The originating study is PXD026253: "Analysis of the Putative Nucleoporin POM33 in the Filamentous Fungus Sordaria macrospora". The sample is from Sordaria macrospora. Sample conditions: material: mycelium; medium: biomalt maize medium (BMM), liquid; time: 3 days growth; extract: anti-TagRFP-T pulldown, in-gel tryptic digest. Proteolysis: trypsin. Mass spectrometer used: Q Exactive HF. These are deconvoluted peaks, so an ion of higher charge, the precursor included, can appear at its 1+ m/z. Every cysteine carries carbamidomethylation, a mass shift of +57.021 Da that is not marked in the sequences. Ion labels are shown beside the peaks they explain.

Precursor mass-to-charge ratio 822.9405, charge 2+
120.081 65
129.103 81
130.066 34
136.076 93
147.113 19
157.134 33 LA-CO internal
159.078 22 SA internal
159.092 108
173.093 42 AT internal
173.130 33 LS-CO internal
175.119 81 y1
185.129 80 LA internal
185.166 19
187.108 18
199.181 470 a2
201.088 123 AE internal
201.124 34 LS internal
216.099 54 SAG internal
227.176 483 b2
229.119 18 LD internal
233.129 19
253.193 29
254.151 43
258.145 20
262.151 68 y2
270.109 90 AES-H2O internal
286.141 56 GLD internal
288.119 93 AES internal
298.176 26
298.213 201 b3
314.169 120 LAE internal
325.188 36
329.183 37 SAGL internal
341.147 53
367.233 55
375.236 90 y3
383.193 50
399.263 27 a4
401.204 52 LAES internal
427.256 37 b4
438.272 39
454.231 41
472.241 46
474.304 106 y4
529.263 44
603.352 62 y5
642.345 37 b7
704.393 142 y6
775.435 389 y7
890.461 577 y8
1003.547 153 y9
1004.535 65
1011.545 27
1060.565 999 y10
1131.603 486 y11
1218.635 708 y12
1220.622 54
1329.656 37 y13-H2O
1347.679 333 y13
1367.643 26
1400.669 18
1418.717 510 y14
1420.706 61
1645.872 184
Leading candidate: ILAESAGLDATEVLSR (confident)
Monoisotopic mass: 1643.8730 Da; Mass error: -4.0 ppm; Source protein: T-complex protein 1 subunit theta (SMACR_01988, A0A8S8ZQT0); Protein positions: 451-466; Observed mass: 1643.866 Da; Order not shown by the fragments: none